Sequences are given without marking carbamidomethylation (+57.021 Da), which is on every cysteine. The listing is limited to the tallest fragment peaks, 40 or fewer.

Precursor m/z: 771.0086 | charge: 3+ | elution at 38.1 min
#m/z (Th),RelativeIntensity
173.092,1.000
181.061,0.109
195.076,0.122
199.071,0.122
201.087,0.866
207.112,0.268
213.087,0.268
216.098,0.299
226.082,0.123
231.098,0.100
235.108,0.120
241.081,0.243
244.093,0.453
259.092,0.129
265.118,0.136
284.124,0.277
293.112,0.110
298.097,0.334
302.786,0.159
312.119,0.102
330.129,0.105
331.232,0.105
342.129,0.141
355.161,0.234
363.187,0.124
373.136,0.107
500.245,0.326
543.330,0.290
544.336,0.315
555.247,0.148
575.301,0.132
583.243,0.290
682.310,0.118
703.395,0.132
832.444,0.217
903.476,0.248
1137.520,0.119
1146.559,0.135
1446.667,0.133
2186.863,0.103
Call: AEETAAYEGNENEAEKEDALK
How sure: 0.90
Could also be: none found
Mods: none
Molecular formula: C95H147N25O42
Error: -4.1 ppm
Explained intensity: 37%
From protein: 1,3-beta-glucan synthase component FKS1 (FKS1, P38631)
Organism: Saccharomyces cerevisiae
Peak annotations: 173.09: a2; 201.09: b2; 312.12: b3-H2O; 330.13: b3; 331.23: y3; 373.14: internal ENE; 575.30: y5; 703.40: y6; 832.44: y7; 903.48: y8; 1146.56: y10; 1446.67: y13

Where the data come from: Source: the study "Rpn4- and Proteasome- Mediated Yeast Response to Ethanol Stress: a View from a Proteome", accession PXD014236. Organism: Saccharomyces cerevisiae. Experimental condition: medium: YPD. Peptides were produced with trypsin as the protease. Analysis was carried out on Q Exactive HF.